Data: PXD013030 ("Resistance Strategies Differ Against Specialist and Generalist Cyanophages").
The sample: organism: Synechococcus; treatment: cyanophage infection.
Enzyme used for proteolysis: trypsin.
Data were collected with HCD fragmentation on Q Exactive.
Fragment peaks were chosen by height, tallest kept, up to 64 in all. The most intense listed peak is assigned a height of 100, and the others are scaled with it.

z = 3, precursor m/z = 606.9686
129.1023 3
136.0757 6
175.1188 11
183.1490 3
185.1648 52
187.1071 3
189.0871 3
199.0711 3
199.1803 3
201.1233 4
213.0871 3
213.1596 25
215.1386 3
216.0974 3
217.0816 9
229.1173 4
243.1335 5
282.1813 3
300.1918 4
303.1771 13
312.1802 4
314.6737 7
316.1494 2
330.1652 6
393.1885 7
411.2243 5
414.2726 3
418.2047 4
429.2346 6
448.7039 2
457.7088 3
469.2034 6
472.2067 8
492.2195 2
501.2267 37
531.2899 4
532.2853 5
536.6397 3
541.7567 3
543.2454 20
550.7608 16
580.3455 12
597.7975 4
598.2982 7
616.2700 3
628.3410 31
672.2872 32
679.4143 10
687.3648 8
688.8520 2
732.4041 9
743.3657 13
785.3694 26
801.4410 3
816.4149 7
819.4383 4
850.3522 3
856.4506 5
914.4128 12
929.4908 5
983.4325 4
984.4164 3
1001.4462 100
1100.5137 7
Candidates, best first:
- ETANAFSELIDPLDQR [toss-up, 50%]
- ETANAFSELIDPIDQR [toss-up, 50%]
I/L variants: identical fragment masses.
Peaks accounted for under the best match: 175.12: y(1)+ | 213.09: b(2)-H2O+ | 303.18: y(2)+ | 314.67: y(5)++ | 418.20: y(3)+ | 469.20: b(5)-H2O+ | 531.29: y(4)+ | 616.27: b(6)-H2O+ | 628.34: y(5)+ | 743.37: y(6)+ | 850.35: b(8)+ | 856.45: y(7)+